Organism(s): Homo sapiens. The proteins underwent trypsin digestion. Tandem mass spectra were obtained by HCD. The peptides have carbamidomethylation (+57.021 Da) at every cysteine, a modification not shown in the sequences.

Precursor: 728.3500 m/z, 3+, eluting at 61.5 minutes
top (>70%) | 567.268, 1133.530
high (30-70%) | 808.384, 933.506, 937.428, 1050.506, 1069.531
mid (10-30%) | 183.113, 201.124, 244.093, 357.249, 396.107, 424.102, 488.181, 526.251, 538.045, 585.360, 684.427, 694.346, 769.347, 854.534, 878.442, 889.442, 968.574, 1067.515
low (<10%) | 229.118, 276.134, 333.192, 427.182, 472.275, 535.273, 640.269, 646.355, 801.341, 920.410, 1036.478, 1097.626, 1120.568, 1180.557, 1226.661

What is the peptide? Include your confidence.
VPAEEPANELPM(ox)NEIEAWK (confidence 99%)

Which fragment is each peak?
244.09 -> internal NE, 333.19 -> y2, 427.18 -> internal PAEE, 488.18 -> internal PM(ox)NE, 526.25 -> b5, 535.27 -> y9-CH4SO^2+, 567.27 -> y9^2+, 646.36 -> y5, 694.35 -> b7, 808.38 -> b8, 889.44 -> y7, 937.43 -> b9, 1036.48 -> y8, 1050.51 -> b10, 1069.53 -> y9-CH4SO, 1133.53 -> y9

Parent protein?
5'-3' exonuclease PLD3 (PLD3, Q8IV08), residues 12 to 30.

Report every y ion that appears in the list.
y2, y5, y7, y8 and y9.

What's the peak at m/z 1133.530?
m/z 1133.530 is due to y9, that is, the last 9 residues (PMNEIEAWK), charge 1+.